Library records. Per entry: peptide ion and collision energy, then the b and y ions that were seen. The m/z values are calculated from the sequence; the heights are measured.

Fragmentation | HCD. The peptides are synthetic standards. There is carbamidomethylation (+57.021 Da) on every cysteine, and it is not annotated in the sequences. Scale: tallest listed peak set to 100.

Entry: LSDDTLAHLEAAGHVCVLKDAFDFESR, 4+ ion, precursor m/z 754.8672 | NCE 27
175.119 11 y1
201.123 49 b2
262.151 16 y2
431.177 6 b4
483.748 4 b9 2+
532.225 7 b5
538.262 13 y4
574.947 5 y14 3+
641.312 8 y17 3+
647.817 5 b13 2+
653.289 13 y5
716.025 5 b20 3+
716.346 16 b7
716.347 16 b14 2+
765.881 6 b15 2+
767.708 19 y20 3+
791.387 24 y21 3+
793.388 13 y13 2+
800.357 8 y6
829.081 13 y22 3+
862.764 12 y23 3+
890.428 11 y15 2+
895.431 14 b17 2+
901.106 10 y24 3+
925.946 11 y16 2+
939.448 73 y25 3+
951.973 6 b18 2+
961.465 17 y17 2+
968.459 100 y26 3+
986.421 13 y8
1025.986 20 y18 2+
1082.528 11 y19 2+

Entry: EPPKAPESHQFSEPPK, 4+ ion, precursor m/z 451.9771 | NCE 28
147.113 25 y1
171.113 7 y3 2+
227.103 32 b2
244.166 18 y2
262.147 10 b5 2+
341.218 69 y3
367.849 12 b10 3+
416.714 6 y7 2+
416.872 4 b11 3+
428.207 40 y11 3+
445.882 20 b12 3+
487.241 13 b9 2+
488.897 11 b13 3+
494.584 8 y13 3+
521.248 18 b14 3+
523.287 9 b5
526.935 100 y14 3+
528.759 9 y9 2+
551.270 9 b10 2+
557.293 19 y5
593.280 7 y10 2+
641.807 45 y11 2+
668.320 11 b12 2+
677.325 25 y12 2+
704.361 21 y6
732.841 7 b13 2+
832.420 7 y7

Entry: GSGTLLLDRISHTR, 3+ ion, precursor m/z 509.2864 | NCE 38
145.061 13 b2
175.119 17 y1
202.082 2 b3
207.116 1 y3 2+
276.167 4 y2
303.130 3 b4
307.174 1 y5 2+
385.225 38 y6 2+
413.226 4 y3
416.214 1 b5
442.738 13 y7 2+
499.281 52 y8 2+
500.258 12 y4
555.823 100 y9 2+
612.365 61 y10 2+
613.342 14 y5
625.846 1 b12 2+
662.888 19 y11 2+
691.399 54 y12 2+
734.915 1 y13 2+
769.443 2 y6

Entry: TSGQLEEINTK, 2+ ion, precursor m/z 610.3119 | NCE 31
147.113 19 y1
189.087 61 b2
246.108 3 b3
248.160 17 y2
362.203 42 y3
374.167 27 b4
423.732 5 y7 2+
475.287 33 y4
487.251 13 b5
487.761 2 y8 2+
559.788 3 y10 2+
604.330 45 y5
733.373 100 y6
745.336 5 b7
846.457 92 y7
858.420 5 b8
974.515 11 y8
1031.537 66 y9
1118.569 10 y10

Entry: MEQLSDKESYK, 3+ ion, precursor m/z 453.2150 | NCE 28
147.113 13 y1
261.090 22 b2
310.176 4 y2
327.676 6 y5 2+
385.190 4 y6 2+
389.149 7 b3
397.208 12 y3
428.706 20 y7 2+
485.248 17 y8 2+
526.251 9 y4
549.277 33 y9 2+
613.799 100 y10 2+
654.346 11 y5
769.373 9 y6
856.405 33 y7
969.489 20 y8

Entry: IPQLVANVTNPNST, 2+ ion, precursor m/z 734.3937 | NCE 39
120.066 6 y1
207.098 8 y2
211.144 9 b2
321.140 5 y3
339.203 100 b3
418.193 27 y4
452.287 34 b4
532.236 1 y5
551.355 22 b5
622.392 16 b6
736.435 23 b7
835.504 7 b8
936.551 2 b9
1050.594 2 b10

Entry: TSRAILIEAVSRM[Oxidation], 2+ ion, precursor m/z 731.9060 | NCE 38
166.053 100 y1
189.087 28 b2
345.188 78 b3
416.225 16 b4
442.764 20 b8 2+
478.282 15 b9 2+
529.309 17 b5
579.292 16 y5
642.393 35 b6
649.383 80 b12 2+
755.477 30 b7
821.419 19 y7
884.520 71 b8
934.503 18 y8
955.557 67 b9
1054.625 94 b10
1141.658 17 b11

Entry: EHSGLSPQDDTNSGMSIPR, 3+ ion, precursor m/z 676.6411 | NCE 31
175.119 17 y1
267.109 44 b2
272.172 90 y2
302.168 4 y5 2+
354.141 9 b3
354.669 4 b7 2+
385.256 19 y3
411.162 6 b4
418.698 4 b8 2+
472.288 68 y4
476.212 4 b9 2+
524.246 31 b5
533.725 4 b10 2+
584.249 8 b11 2+
603.328 32 y5
611.278 97 b6
660.350 100 y6
684.787 4 b13 2+
708.331 4 b7
709.322 20 y13 2+
713.297 7 b14 2+
747.382 83 y7
836.390 13 b8
861.425 60 y8
951.417 8 b9
962.472 24 y9
1066.444 10 b10
1077.499 19 y10
1167.491 7 b11
1192.526 29 y11
1281.534 3 b12
1320.585 2 y12
1425.588 2 b14

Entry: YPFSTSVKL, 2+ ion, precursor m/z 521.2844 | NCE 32
132.102 48 y1
260.197 41 y2
261.123 26 b2
359.265 6 y3
408.192 7 b3
439.753 100 y8 2+
446.297 7 y4
495.224 4 b4
547.345 11 y5
634.377 47 y6
683.304 3 b6
781.445 64 y7
878.498 41 y8

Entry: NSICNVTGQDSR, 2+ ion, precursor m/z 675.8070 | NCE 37
175.119 30 y1
202.082 42 b2
262.151 93 y2
315.166 39 b3
377.178 8 y3
475.197 6 b4
562.258 45 y5
663.306 100 y6
762.374 26 y7
876.417 58 y8
1036.448 86 y9
1149.532 12 y10

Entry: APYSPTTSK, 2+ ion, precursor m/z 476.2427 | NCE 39
147.113 16 y1
169.097 41 b2
234.145 23 y2
267.150 4 y5 2+
332.160 3 b3
335.193 46 y3
392.198 1 y7 2+
419.193 3 b4
436.240 18 y4
440.724 18 y8 2+
533.293 100 y5
620.325 90 y6
783.388 64 y7
880.441 6 y8

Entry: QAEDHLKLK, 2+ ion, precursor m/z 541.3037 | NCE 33
147.113 100 y1
200.103 9 b2
260.197 49 y2
319.721 16 y5 2+
329.146 4 b3
377.235 10 y6 2+
388.292 27 y3
468.251 7 b8 2+
477.274 11 y8 2+
501.376 26 y4
581.231 6 b5
638.435 26 y5
694.315 13 b6
753.462 17 y6
882.504 29 y7

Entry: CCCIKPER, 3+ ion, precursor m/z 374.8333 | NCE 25
175.119 17 y1
201.111 13 y3 2+
265.158 15 y4 2+
304.162 4 y2
321.069 15 b2
321.700 8 y5 2+
401.214 100 y3
401.716 38 y6 2+
481.099 22 b3
481.731 56 y7 2+
529.309 14 y4
594.183 4 b4
642.393 5 y5
802.424 1 y6